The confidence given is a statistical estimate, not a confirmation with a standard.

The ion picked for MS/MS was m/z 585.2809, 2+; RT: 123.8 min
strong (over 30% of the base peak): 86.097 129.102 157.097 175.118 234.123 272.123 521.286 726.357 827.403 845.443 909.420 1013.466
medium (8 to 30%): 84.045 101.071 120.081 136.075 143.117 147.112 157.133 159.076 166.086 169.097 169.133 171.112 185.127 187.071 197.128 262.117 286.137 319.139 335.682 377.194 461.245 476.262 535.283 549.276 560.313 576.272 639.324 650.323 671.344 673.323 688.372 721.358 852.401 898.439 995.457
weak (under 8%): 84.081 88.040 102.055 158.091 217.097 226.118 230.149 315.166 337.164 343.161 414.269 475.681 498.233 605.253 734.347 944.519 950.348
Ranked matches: {"GVDATSYVAMR": "99%"}
Explained intensity: 48% | Bond coverage: 8 of 10 | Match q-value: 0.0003 | Order taken from the database: G1-V2, A9-M10
Peak assignments: a2 = 129.102, y6 = 726.357, y9 = 1013.466, y7 = 827.403, b3 = 272.123, b2 = 157.097, y1 = 175.118, internal VA-CO = 143.117, y5 = 639.324, y8 = 898.439, immonium Y = 136.075, y3 = 377.194, y4 = 476.262, prec-H2O^2 = 576.272, internal VA = 171.112, internal DA = 187.071, internal VDA = 286.137, internal DA-CO = 159.076, y9-H2O^2 = 498.233, b4 = 343.161, a4 = 315.166, immonium D = 88.040, y1-NH3 = 158.091

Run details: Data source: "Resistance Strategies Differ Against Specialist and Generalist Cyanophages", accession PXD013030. Sample conditions: organism: Synechococcus; treatment: cyanophage infection. Proteins were proteolysed with trypsin. Instrument and fragmentation method: Q Exactive, HCD.